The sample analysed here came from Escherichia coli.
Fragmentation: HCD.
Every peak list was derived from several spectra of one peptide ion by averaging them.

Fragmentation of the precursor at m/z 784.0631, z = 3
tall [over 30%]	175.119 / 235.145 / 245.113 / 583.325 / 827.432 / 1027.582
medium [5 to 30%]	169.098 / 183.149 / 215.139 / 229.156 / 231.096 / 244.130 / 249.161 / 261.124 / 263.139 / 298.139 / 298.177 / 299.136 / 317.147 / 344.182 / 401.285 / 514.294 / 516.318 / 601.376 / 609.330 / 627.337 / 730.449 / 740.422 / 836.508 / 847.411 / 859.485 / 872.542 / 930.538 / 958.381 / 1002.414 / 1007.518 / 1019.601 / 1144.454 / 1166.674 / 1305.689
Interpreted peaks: 175.119 -> y1 +R; 401.285 -> y3 +LI; 516.318 -> y4 +D; 730.449 -> y6 +TL; 859.485 -> y7 +E; 930.538 -> y8 +A; 1027.582 -> y9 +P; 514.294 -> y9 2+; 317.147 -> b3 +STQ; 299.136 -> b3-H2O; 298.139 -> internal PAE; 344.182 -> internal ETL
Best hit: STQVYGQD(+45.99)VWLPAETLDLIR
Certainty: 0.90
Elemental formula: C105H164N26O33S | Protein's organism: Escherichia coli | Stretches of unproven order: S1-Q3, V4-L11, T15-L16